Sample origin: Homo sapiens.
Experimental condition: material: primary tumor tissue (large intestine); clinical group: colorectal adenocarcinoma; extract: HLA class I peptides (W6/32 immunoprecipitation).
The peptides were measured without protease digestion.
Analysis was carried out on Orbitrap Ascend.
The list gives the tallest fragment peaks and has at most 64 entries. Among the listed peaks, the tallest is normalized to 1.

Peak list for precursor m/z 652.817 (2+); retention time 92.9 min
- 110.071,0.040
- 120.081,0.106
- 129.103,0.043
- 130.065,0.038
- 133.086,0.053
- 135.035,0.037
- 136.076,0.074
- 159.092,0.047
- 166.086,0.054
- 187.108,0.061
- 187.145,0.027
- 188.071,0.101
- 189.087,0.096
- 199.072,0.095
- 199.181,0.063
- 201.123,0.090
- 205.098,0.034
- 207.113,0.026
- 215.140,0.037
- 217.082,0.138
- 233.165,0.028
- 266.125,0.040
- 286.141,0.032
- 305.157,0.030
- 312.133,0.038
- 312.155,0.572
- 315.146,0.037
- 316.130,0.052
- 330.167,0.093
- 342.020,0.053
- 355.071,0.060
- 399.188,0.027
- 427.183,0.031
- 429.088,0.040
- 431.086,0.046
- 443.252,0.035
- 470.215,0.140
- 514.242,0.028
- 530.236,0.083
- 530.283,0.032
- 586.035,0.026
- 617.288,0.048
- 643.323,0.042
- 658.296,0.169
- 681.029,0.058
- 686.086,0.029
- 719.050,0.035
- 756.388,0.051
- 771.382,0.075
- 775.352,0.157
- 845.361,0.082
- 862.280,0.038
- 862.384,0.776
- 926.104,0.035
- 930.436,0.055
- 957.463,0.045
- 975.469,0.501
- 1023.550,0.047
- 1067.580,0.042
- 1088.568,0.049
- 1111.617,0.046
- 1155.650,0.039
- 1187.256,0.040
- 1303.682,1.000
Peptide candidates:
- DTIISGTFHQW: secure, 99%
Formula: C60H85N15O18 | Explained intensity: 54% | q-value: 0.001 | Source protein: Sigma non-opioid intracellular receptor 1 (SIGMAR1, Q99720) | Position in protein: 126-136 | Order taken from the database: D1-T2, G6-T7, H9-Q10
Fragment matches: 205.098 y1 | 470.215 y3 | 617.288 y4 | 775.352 y6 | 862.384 y7 | 975.469 y8 | 1088.568 y9 | 217.082 b2 | 330.167 b3 | 443.252 b4 | 530.283 b5 | 315.146 y2-18 | 316.130 y2-17 | 845.361 y7-17 | 957.463 y8-18 | 199.072 b2-18 | 312.155 b3-18 | 189.087 a2 | 187.145 TI-28 internal | 201.123 IS internal | 215.140 TI internal | 266.125 HQ internal | 514.242 TFHQ internal | 110.071 immonium H | 120.081 immonium F | 159.092 immonium W